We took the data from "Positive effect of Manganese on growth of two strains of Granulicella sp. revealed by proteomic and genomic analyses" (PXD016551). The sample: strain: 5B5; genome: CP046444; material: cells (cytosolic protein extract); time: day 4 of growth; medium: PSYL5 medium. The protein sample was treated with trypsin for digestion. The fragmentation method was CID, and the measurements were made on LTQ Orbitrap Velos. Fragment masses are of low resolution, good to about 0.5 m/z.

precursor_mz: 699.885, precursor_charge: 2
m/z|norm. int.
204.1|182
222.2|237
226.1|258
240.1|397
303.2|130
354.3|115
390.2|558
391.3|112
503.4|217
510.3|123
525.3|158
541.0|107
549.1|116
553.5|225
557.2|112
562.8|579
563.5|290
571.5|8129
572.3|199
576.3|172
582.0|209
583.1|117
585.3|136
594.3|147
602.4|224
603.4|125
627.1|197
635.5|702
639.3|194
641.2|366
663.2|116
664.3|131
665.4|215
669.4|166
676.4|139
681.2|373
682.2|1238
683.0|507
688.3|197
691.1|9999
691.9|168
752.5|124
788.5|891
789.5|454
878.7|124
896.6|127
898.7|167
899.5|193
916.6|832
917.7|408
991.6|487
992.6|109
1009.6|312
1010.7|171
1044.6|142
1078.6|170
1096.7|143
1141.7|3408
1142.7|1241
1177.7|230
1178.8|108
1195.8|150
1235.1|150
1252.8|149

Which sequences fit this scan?
EKPQQGEVISVGK (high)

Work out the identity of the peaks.
390.2: y4
503.4: y5
602.4: y6
788.5: y8
916.6: y9
1141.7: y11
571.5: y11 2+
635.5: y12 2+
1009.6: b9
240.1: b2-H2O
991.6: b9-H2O
1177.7: b11-H2O
691.1: precursor-H2O 2+
391.3: y4 isotope
789.5: y8 isotope
917.7: y9 isotope
1010.7: b9 isotope
1142.7: y11 isotope
1178.8: b11-H2O isotope

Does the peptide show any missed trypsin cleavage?
Zero missed sites.

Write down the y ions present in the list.
y4, y5, y6, y8, y9, y11 and y12.

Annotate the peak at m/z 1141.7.
The signal at m/z 1141.7 corresponds to y11, namely the last 11 residues (PQQGEVISVGK), charge 1+.